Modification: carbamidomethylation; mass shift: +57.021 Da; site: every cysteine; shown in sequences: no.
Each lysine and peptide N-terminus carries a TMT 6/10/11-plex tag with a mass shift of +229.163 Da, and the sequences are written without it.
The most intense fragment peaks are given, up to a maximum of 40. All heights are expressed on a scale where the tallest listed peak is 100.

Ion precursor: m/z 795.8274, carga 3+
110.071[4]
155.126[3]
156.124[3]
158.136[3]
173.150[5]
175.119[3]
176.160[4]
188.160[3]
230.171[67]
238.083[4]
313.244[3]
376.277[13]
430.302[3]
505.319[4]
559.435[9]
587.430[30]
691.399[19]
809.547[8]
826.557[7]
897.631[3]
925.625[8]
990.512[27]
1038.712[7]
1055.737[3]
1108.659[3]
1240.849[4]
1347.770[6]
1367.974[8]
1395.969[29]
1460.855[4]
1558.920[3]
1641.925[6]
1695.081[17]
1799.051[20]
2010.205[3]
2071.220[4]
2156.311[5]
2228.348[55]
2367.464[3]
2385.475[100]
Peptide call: KPAAVLKPSDWEK
Estimated confidence: 99%
Formula: C100[13C]16H189N21[15N]4O27
Bonds covered: 8 of 12
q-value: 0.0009
Protein's organism: Homo sapiens
Measured neutral mass: 2384.460 Da
Order not fixed by the main ion series: P2-A4, P8-D10
Peak identities:
| m/z | ion |
|---|---|
| 230.17 | tag ion |
| 376.28 | y1 |
| 505.32 | y2 |
| 559.44 | a1 |
| 587.43 | b1 |
| 691.40 | y3 |
| 809.55 | PAAVLK internal |
| 826.56 | b4 |
| 897.63 | a5 |
| 925.63 | b5 |
| 990.51 | y6 |
| 1038.71 | b6 |
| 1347.77 | y7 |
| 1367.97 | a7 |
| 1395.97 | b7 |
| 1460.86 | y8 |
| 1695.08 | b10 |
| 1799.05 | y12 |
| 2010.21 | b12 |
| 2385.48 | prec |

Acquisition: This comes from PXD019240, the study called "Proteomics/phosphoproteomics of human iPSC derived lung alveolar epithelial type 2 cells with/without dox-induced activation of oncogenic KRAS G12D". The origin of the sample is Homo sapiens. Sample details: strain: iPSC line with NKX2-1 GFP and SFTPC tdTomato reporters; material: iPSC-derived alveolar epithelial type 2 cells; genotype: doxycycline-inducible KRAS G12D in AAVS1; extract: whole proteome; tmt mix: doxycycline vs vehicle. Enzymatic digestion was performed using trypsin. Data acquired on Q Exactive HF-X. The software merged each recognised isotope cluster into one peak at charge 1.